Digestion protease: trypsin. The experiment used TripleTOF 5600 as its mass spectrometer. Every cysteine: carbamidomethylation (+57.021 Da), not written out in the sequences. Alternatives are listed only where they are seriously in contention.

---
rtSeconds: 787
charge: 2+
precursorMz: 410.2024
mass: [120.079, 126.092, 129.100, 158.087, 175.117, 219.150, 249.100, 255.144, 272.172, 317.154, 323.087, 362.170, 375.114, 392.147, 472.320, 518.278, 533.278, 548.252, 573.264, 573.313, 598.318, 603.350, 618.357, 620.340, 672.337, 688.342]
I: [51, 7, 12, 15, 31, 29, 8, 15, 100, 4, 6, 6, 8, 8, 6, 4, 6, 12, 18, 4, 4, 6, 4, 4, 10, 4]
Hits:
1. FVDADPR (98%)
Chemical formula: C36H54N10O12 | Calculated monoisotopic mass: 818.3923 Da | Mass error: -2.5 ppm | Backbone bonds with an ion: 5 of 6 | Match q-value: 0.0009 | Measured neutral mass: 818.390 Da
Fragment matches: [(272.172, "y2+"), (120.079, "Imm-F"), (175.117, "y1+"), (219.150, "a2+"), (573.264, "y5+"), (255.144, "y2-NH3+"), (672.337, "y6+"), (362.170, "b3+")]